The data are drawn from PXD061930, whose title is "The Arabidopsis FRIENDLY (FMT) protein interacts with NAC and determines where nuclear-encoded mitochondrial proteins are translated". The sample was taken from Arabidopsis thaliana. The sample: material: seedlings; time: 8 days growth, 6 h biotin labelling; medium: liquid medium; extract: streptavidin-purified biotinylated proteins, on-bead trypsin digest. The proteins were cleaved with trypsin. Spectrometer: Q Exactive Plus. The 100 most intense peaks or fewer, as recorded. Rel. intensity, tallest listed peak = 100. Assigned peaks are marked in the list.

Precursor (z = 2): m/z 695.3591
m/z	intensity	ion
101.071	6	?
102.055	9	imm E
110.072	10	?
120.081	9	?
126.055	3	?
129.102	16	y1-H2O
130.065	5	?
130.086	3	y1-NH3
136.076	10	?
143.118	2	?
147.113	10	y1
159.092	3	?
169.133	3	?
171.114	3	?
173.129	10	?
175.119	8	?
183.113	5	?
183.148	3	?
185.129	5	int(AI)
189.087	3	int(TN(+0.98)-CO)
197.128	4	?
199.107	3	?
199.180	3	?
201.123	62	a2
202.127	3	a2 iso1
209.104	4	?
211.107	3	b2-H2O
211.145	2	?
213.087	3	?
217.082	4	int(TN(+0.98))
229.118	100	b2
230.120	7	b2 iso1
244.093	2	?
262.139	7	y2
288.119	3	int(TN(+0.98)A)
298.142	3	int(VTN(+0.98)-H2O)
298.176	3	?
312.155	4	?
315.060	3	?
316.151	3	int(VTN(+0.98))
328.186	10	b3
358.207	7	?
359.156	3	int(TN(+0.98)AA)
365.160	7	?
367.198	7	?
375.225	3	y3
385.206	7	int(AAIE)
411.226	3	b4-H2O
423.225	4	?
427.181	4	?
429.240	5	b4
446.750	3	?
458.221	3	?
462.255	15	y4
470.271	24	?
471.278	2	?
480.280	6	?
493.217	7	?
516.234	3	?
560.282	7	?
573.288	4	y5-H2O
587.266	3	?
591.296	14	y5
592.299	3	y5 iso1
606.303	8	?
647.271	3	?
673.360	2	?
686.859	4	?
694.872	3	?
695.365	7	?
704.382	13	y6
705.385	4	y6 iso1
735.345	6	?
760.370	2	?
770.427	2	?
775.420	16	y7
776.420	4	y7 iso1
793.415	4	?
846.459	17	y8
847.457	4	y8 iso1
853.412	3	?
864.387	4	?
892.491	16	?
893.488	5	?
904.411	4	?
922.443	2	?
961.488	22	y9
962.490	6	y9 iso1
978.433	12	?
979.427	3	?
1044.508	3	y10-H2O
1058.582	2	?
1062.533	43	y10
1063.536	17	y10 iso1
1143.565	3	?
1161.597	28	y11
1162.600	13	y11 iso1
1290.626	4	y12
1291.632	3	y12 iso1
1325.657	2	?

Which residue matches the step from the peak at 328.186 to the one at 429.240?
The gap amounts to 101.054; the matching residue is threonine (T) at residue mass 101.048.

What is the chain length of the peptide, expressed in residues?
The peptide has 13 residues.

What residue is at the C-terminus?
Lysine [K].

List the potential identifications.
VEVTN(+0.98)AAIESLDK [0.99]

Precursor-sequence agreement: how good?
theoretical_mz=695.3590; error=+0.1 ppm.